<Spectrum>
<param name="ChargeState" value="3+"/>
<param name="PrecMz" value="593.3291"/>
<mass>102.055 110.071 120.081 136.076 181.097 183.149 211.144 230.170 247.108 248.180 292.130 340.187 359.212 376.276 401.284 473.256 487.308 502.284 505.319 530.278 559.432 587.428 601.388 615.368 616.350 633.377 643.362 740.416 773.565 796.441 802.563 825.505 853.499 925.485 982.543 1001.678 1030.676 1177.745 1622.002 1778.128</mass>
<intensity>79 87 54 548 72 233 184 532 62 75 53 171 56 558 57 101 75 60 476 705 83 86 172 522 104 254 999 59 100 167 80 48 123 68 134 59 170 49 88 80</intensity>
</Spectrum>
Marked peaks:
376.276 y1
505.319 y2
633.377 y3
796.441 y4
925.485 y5
359.212 b1
473.256 b2
530.278 b3
643.362 b4
740.416 b5
853.499 b6
982.543 b7
487.308 y2-H2O
615.368 y3-H2O
616.350 y3-NH3
502.284 a3
825.505 a6
183.149 internal LP-CO
211.144 internal LP
292.130 internal YQ
340.187 internal PLE
102.055 immonium E
136.076 immonium Y
230.170 cleaved tag
First choice: (+229.16)-ENGLPLEYQEK(+229.16) (very strong)
PTMs: a TMT 6/10/11-plex tag on the N-terminus and a TMT 6/10/11-plex tag on K11; Molecular formula: C74[13C]8H130N16[15N]2O25; Theoretical neutral mass: 1776.9664 Da; Error: -0.5 ppm; Intensity explained: 82%; From protein: Gamma-glutamylcyclotransferase (GGCT, O75223); Protein positions: 149-159; Precursor neutral mass: 1776.965 Da

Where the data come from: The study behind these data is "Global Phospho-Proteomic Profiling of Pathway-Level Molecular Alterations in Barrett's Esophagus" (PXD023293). The sample derives from Homo sapiens. Recorded for this sample: material: esophageal biopsy; multiplexed: Barrett's esophagus, paired adjacent normal and non-Barrett's control biopsies. The protease here was trypsin. For these measurements the instrument was Q Exactive HF-X. Fragment peaks have been charge-reduced to 1+ wherever their charge could be determined.